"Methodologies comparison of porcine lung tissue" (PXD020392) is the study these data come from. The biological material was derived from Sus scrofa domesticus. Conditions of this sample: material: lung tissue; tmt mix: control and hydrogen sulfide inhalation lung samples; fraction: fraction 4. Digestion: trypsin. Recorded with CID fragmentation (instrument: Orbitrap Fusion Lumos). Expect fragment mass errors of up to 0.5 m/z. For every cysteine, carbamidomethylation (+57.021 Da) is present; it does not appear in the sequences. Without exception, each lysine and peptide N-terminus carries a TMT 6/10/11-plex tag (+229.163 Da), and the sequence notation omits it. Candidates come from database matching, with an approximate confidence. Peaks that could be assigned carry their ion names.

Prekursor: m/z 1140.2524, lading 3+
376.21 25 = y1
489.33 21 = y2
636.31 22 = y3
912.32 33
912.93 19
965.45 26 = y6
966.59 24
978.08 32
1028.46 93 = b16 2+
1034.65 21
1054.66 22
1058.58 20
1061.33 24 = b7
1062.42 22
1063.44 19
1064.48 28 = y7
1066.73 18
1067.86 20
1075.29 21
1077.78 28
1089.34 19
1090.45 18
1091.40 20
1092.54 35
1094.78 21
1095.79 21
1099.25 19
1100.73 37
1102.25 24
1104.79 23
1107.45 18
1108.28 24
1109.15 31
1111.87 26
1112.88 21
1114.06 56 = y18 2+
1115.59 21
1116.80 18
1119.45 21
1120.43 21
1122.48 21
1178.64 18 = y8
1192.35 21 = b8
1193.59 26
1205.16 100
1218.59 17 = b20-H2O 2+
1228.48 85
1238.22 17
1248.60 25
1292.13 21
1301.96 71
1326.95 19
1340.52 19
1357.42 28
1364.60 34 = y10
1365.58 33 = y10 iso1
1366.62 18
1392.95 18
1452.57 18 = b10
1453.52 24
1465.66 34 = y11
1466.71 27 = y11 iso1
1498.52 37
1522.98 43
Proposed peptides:
* FAQENELMFLETSALTGENVEEAFLK, probability 90%
PTMs: only the fixed ones | Chemical formula: C148[13C]8H242N32[15N]2O49S | Theoretical neutral mass: 3417.7420 Da | Precursor mass error: -1.9 ppm | Matched intensity: 27% | Observed mass: 3417.735 Da